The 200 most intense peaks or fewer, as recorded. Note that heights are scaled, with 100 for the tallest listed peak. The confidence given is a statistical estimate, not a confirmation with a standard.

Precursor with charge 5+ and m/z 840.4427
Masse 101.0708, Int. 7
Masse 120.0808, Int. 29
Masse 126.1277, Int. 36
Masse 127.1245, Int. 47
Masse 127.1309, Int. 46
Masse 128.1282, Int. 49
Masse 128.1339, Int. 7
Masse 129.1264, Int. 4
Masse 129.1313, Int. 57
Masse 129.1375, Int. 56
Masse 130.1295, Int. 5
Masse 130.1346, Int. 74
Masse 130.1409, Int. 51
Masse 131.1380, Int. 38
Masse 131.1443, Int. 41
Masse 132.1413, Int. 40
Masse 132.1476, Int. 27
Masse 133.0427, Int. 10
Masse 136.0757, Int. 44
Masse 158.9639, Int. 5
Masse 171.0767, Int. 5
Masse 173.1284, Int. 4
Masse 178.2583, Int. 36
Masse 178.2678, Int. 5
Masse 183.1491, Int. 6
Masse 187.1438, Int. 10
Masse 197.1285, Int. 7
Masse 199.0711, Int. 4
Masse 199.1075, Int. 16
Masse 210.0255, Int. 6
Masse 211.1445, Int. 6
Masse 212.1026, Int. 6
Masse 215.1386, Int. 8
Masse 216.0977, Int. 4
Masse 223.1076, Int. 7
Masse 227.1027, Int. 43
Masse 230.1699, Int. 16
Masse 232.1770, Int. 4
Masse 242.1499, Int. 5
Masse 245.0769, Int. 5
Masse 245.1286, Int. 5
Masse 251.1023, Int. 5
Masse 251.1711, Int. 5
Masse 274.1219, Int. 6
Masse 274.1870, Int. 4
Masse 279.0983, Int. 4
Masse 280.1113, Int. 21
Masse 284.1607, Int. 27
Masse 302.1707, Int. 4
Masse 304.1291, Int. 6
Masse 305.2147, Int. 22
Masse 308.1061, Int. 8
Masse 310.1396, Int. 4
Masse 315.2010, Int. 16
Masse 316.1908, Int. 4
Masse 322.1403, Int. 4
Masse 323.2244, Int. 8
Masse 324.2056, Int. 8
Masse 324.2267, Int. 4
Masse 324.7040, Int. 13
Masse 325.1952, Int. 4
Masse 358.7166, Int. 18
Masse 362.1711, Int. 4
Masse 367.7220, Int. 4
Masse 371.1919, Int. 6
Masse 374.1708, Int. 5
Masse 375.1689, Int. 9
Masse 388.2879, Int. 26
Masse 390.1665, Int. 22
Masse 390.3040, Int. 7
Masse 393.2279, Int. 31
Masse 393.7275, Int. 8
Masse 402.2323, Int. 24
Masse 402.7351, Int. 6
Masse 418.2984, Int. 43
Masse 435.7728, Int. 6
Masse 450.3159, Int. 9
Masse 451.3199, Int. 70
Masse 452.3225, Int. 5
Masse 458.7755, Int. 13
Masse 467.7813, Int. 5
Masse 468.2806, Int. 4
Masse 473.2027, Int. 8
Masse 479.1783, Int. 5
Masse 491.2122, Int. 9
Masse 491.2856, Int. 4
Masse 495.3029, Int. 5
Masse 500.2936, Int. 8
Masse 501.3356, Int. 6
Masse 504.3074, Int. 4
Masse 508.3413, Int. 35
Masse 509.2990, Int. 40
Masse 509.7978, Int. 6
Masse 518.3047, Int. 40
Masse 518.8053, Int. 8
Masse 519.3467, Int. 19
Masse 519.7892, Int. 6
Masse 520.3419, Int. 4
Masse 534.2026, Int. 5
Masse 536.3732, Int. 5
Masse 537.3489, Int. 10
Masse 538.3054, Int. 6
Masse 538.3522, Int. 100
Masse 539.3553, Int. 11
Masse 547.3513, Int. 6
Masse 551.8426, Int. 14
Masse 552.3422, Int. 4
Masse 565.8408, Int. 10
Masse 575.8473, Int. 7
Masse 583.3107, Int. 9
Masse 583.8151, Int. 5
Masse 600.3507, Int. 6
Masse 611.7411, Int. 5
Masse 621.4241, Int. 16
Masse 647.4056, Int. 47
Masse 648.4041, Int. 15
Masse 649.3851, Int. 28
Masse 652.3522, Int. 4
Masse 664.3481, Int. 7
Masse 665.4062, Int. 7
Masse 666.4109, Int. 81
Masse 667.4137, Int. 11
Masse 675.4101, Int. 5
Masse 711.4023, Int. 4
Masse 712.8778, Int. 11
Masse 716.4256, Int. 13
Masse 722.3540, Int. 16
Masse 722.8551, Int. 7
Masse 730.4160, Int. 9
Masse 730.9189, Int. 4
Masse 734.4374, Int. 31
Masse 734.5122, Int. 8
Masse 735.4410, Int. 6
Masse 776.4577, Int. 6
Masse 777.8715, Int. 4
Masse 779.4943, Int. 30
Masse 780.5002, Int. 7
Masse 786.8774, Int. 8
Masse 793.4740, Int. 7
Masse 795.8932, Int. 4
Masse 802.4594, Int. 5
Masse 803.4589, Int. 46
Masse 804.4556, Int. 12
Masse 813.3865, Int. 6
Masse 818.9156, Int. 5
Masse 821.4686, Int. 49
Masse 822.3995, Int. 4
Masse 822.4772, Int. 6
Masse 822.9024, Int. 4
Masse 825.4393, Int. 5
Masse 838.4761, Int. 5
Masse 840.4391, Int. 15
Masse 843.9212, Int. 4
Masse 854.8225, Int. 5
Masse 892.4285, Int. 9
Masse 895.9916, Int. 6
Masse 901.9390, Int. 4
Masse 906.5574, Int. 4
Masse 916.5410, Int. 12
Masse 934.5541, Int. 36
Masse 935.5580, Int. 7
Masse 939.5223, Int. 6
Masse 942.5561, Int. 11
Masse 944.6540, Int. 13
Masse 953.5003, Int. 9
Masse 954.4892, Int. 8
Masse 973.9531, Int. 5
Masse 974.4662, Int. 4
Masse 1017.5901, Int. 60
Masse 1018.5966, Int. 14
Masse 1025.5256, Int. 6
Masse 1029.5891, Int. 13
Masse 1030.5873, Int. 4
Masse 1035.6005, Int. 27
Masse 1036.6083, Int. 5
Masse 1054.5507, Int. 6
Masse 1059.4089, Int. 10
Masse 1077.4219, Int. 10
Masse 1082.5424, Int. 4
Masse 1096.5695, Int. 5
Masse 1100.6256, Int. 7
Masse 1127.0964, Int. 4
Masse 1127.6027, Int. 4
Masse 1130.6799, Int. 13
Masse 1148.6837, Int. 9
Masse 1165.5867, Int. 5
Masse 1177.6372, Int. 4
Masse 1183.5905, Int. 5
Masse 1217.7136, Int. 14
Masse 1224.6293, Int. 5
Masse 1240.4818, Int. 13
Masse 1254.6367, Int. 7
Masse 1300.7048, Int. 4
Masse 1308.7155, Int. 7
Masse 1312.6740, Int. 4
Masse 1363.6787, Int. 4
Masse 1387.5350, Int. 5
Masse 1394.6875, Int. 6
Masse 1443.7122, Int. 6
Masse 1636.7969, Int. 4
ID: [TMTpro]-ITQSSLTIC[Carbamidomethyl]FPEYTGANK[TMTpro]YDEAASYIQSK[TMTpro] - 99%
Modifications: a TMTpro tag on the N-terminus, carbamidomethylation on C9, a TMTpro tag on K18 and a TMTpro tag on K29
Precursor mass error: +0.2 ppm
Intensity explained: 68%
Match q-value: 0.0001
Protein: Guanine nucleotide-binding protein G(i) subunit alpha-2 (Gnai2, P08752)
Protein's organism: Mus musculus
Observed mass: 4197.177 Da
Identified fragments: 101.07 imm(Q); 120.08 imm(F); 126.13 reporter; 127.12 reporter; 127.13 reporter; 128.13 reporter; 128.13 reporter; 129.13 reporter; 129.13 reporter; 129.14 reporter; 130.13 reporter; 130.13 reporter; 130.14 reporter; 131.14 reporter; 131.14 reporter; 132.14 reporter; 132.15 reporter; 133.04 imm(C(cam)); 136.08 imm(Y); 187.14 internal LT-28; 197.13 internal LT-18; 199.11 internal PE-28; 215.14 internal LT; 216.10 internal QS; 223.11 internal SY-28; 227.10 internal PE; 242.15 internal IQ; 245.08 internal DE; 245.13 internal FP; 251.10 internal SY; 274.12 internal IC[Carbamidomethyl]; 279.10 internal YD; 280.11 internal C[Carbamidomethyl]F-28; 284.16 internal SLT-18; 302.17 internal SLT; 304.13 internal YTG-18; 305.21 cleaved tag; 308.11 internal C[Carbamidomethyl]F; 322.14 internal YTG; 324.70 y3-18^2+; 325.20 y3-17^2+; 374.17 internal FPE; 375.17 internal TIC[Carbamidomethyl]; 390.17 internal PEY; 390.30 a1; 418.30 b1; 451.32 y1; 452.32 y1 iso1; 479.18 internal YDEA; 491.21 internal PEYT; 501.34 b2-18; 519.35 b2; 520.34 y2-18; 534.20 internal C[Carbamidomethyl]FPE; 538.35 y2; 539.36 y2 iso1; 547.35 internal NK[TMTpro]; 647.41 b3; 648.40 y3-18; 649.39 y3-17; 666.41 y3; 667.41 y3 iso1; 675.41 internal GANK[TMTpro]; 711.40 internal K[TMTpro]YD; 716.43 b4-18; 734.44 b4; 735.44 b4 iso1; 779.49 y4; 780.50 y4 iso1; 793.47 a5; 803.46 b5-18; 804.46 b5-18 iso1; 821.47 b5; 822.48 b5 iso1; 825.44 internal NK[TMTpro]YD; 840.44 parent^5+; 906.56 a6; 916.54 b6-18; 934.55 b6; 935.56 b6 iso1; 942.56 y5; 1017.59 b7-18; 1018.60 b7-18 iso1; 1029.59 y6; 1030.59 y6 iso1; 1035.60 b7; 1036.61 b7 iso1; 1100.63 y7; 1127.10 y15^2+; 1127.60 y15^2+ iso1; 1130.68 b8-18; 1148.68 b8; 1177.64 y16^2+; 1300.70 y9; 1308.72 b9

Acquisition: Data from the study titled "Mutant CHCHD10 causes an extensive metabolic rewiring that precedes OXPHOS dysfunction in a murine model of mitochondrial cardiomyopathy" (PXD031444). Organism: Mus musculus. Sample details: material: heart. The protein sample was treated with trypsin for digestion. Recorded with HCD fragmentation (instrument: Orbitrap Fusion Lumos).